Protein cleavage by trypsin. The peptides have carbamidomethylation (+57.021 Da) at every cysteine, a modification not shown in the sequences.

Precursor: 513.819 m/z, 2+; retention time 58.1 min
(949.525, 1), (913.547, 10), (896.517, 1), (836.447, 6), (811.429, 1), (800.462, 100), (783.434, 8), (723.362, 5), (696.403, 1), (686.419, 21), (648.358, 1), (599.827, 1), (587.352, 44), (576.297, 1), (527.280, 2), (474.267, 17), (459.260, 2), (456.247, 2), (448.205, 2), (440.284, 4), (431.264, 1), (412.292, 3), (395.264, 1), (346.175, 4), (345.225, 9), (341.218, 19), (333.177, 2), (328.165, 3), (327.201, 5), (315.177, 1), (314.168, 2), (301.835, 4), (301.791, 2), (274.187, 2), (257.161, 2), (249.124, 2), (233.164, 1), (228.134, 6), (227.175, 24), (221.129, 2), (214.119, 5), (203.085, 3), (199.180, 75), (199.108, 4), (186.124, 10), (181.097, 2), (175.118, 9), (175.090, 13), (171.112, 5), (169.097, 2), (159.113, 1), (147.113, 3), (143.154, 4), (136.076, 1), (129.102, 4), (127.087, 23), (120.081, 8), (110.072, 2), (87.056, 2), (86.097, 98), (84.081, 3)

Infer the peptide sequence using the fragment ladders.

The precursor has m/z 513.819 and charge 2+, which gives a neutral mass of 1025.623 Da.

y ions: C-terminus first, starting mass water plus a proton (19.018):
y1 175.118: +156.100 = R
y2 274.187: +99.069 = V
y3 345.225: +71.038 = A
y4 474.267: +129.042 = E
y5 587.352: +113.085 = L/I
y6 686.419: +99.067 = V
y7 800.462: +114.043 = N
y8 913.547: +113.085 = L/I
Subtracting the last y ion from MH+: 113.08 = L/I

Stepping through the b ions from the N-terminus, beginning from a proton (1.007):
b2 227.175: +226.168 = tentatively L/I + L/I
b3 341.218: +114.043 = N
b4 440.284: +99.066 = V

The matched peptide is IINVLEAVR, calculated mass 1025.623 Da. The masses do not tell L from I, so that choice is not read from the ladders.

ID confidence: 0.99
Peaks accounted for: 86.10 [imm(L/I)], 87.06 [imm(N)], 171.11 [int(AV)], 175.12 [y1], 186.12 [int(NV-CO)], 199.18 [a2], 214.12 [int(NV)], 227.18 [b2], 228.13 [int(IN)], 257.16 [y2-NH3], 274.19 [y2], 314.17 [int(LEA)], 327.20 [int(INV)], 341.22 [b3], 345.23 [y3], 412.29 [a4], 440.28 [b4], 456.25 [int(NVLE)], 474.27 [y4], 587.35 [y5], 686.42 [y6], 783.43 [y7-NH3], 800.46 [y7], 896.52 [y8-NH3], 913.55 [y8]